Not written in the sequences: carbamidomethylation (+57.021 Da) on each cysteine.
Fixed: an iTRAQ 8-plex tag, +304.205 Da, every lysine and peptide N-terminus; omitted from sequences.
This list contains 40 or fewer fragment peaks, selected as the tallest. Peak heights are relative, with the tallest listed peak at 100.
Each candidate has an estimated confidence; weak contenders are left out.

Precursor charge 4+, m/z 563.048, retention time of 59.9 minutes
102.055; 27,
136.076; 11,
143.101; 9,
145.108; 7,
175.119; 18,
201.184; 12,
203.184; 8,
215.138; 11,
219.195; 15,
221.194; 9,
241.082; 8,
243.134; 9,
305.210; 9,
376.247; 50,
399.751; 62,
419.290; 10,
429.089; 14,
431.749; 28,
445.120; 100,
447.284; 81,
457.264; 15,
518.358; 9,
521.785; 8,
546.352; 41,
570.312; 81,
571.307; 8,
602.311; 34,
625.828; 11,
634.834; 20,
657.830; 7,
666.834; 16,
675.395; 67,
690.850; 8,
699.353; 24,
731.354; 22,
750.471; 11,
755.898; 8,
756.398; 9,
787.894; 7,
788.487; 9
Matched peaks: 175.119: y1, 431.749: y7^2, 602.311: y10^2, 666.834: y11^2, 731.354: y12^2, 787.894: y13^2, 376.247: b1, 447.284: b2, 546.352: b3, 675.395: b4, 788.487: b5, 399.751: y7-64^2, 570.312: y10-64^2, 634.834: y11-64^2, 657.830: y11-18^2, 699.353: y12-64^2, 755.898: y13-64^2, 419.290: a2, 518.358: a3, 215.138: int. EL-28, 243.134: int. EL, 102.055: immonium E, 305.210: intact tag, 756.398: y13-64^2+i
ID: AAVELEEPEDARIM[Oxidation]LSR
Confidence in the match: very strong, 99%
Chemical formula: C88[13C]7H161N26[15N]O33S
Theoretical neutral mass: 2248.1676 Da
Share of listed intensity explained: 72%
Cleavages seen: 9 of 16
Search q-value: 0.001

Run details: This sample is of Rattus rattus origin. Recorded for this sample: material: INS-1E insulinoma cells; strain: INS-1E. Peptides were produced with trypsin as the protease. Setup: LTQ Orbitrap Velos, HCD.